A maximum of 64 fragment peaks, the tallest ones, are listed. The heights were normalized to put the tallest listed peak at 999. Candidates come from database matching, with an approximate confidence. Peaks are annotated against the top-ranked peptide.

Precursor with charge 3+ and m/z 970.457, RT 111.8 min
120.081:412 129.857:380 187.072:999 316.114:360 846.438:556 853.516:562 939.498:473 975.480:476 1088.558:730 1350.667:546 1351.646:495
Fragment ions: Imm-F = 120.08 | b2 = 187.07 | b3 = 316.11 | y7 = 846.44 | y8 = 975.48 | y9 = 1088.56 | y11 = 1350.67
Proposed sequence: DAEPSEFEVSVGQALFDLENTNQELK [0.60]

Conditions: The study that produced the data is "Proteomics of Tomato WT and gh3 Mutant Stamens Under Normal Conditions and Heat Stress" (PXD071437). The sample is from Solanum lycopersicum. Experimental condition: strain: Micro-Tom; material: stamens from 10 mm floral buds. Proteolysis was carried out with trypsin. The instrument in this experiment was Q Exactive.